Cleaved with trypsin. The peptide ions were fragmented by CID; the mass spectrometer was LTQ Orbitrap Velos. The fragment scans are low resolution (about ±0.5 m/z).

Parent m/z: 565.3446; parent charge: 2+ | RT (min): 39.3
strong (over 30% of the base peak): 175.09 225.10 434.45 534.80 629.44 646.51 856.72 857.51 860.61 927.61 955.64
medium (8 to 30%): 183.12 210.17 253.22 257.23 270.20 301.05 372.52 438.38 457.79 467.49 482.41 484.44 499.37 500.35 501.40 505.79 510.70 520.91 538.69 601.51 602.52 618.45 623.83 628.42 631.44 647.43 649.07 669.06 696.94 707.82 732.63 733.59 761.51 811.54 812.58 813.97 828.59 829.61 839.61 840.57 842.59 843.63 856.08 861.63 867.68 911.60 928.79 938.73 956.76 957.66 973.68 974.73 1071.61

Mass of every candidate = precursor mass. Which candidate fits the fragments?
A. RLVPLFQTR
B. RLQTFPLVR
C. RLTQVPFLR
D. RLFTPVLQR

Answer B: RLQTFPLVR.

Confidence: near certain
Interpreted peaks:
  646.51 b5
  175.09 y1
  856.72 b7
  955.64 b8
  860.61 y7
  629.44 b5-NH3
  499.37 b4
  973.68 y8
  828.59 a7
  956.76 b8 isotope
  253.22 b2-NH3
  482.41 b4-NH3
  861.63 y7 isotope
  631.44 y5
  839.61 b7-NH3
  484.44 y4
  732.63 y6
  842.59 y7-H2O
  938.73 b8-NH3
  618.45 a5
  257.23 y2-NH3
  628.42 b5-H2O
  647.43 b5 isotope
  270.20 b2
  843.63 y7-H2O isotope